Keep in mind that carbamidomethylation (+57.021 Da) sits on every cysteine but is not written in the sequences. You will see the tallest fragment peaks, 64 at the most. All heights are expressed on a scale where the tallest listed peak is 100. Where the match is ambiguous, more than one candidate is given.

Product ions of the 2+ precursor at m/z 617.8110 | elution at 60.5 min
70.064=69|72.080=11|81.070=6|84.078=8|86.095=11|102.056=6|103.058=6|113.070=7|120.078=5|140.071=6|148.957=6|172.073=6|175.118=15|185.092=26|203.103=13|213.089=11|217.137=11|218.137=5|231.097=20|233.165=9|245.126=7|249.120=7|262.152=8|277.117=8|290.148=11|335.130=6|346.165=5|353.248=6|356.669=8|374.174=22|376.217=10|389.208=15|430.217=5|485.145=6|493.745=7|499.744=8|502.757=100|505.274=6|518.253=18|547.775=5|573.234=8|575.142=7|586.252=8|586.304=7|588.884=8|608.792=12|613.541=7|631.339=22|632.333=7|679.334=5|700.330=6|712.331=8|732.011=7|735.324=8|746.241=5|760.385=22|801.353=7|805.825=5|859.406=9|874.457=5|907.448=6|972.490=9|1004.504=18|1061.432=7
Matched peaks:
ion	m/z
y1 +R	175.118
y2 +D	290.148
y3 +V	389.208
y4 +E	518.253
y5 +I	631.339
y6 +E	760.385
y7 +F	907.448
y8 +P	1004.504
y8++	502.757
b2 +ET	231.097
y8-H2O++	493.745
b2-H2O	213.089
b5-H2O	586.252
a1	102.056
a2	203.103
prec-H2O++	608.792
internal-PF	245.126
internal-FE-CO	249.120
internal-FE	277.117
immonium P	70.064
immonium V	72.080
immonium L/I	86.095
immonium F	120.078
Peptide matches:
1) ETPFEIEVDR (probable)
Share of listed intensity explained: 57%
Backbone bonds with an ion: 8 of 9
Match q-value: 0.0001
Measured neutral mass: 1233.607 Da
Residues whose order the peaks leave open: E1-T2

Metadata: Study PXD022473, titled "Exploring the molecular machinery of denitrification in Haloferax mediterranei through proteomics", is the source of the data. In terms of species, the sample is from Haloferax mediterranei ATCC 33500. Recorded for this sample: strain: R-4 (ATCC 33500); material: membrane fraction (detergent micelles); genotype: wild type; treatment: anaerobic with 50 mM nitrate (denitrifying); time: 6 days anaerobic incubation; medium: 20% salt water with 0.5% yeast extract; extract: Triton X-100 solubilised membrane proteins; method: reversed-phase peptide LC, positive ESI QTOF, Auto MS/MS. Enzyme used for proteolysis: trypsin. Tandem mass spectra were obtained by CID.